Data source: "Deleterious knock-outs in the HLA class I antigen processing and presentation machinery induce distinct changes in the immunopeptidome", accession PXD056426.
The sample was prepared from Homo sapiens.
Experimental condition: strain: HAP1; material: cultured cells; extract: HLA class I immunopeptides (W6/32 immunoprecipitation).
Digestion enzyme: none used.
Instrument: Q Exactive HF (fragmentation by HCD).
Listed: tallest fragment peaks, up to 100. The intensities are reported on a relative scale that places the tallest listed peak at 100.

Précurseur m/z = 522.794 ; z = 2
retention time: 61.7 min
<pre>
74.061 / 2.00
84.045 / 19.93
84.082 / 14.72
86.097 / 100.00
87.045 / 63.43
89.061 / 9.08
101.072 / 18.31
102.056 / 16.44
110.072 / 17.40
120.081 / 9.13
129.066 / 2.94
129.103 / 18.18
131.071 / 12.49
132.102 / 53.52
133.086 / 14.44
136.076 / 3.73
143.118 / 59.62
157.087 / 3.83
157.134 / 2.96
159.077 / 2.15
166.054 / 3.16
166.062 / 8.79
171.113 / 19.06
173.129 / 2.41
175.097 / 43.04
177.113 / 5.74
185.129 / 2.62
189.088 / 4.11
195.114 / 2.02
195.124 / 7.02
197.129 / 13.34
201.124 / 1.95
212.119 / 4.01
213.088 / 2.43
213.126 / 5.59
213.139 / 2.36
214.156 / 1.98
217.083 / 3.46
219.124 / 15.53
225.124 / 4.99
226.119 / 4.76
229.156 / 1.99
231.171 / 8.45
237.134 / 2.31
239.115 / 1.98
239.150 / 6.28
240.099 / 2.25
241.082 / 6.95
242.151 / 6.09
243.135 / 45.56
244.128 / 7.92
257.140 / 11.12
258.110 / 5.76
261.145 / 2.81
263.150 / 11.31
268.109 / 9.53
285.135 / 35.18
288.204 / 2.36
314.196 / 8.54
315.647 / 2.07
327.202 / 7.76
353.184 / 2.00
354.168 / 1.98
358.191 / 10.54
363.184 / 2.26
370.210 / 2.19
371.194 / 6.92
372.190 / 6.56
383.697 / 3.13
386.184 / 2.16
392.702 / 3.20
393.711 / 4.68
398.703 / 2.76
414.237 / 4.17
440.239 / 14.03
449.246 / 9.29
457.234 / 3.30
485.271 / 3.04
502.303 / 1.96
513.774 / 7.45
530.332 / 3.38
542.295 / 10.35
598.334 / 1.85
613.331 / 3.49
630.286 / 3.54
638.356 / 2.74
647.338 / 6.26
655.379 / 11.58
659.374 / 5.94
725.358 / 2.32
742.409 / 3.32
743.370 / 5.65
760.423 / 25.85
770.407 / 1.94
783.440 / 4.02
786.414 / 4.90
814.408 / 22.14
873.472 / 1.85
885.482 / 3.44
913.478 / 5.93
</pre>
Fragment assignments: 132.10 [y1] | 231.17 [y2] | 217.08 [b2] | 630.29 [b5] | 315.65 [b5 2+] | 743.37 [b6] | 372.19 [b6 2+] | 814.41 [b7] | 913.48 [b8] | 725.36 [b6-H2O] | 363.18 [b6-H2O 2+] | 398.70 [b7-H2O 2+] | 189.09 [a2] | 786.41 [a7] | 885.48 [a8] | 84.05 [E-H2O immonium] | 86.10 [L/I immonium] | 101.07 [Q immonium] | 102.06 [E immonium]
Match: SEERQLAVL
How sure: 0.85
Calculated monoisotopic mass: 1043.5611 Da
Share of listed intensity explained: 28%
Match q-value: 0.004
Taxon: Homo sapiens
Observed mass: 1043.573 Da
Residues the ladder does not order: S1-E2, E3-Q5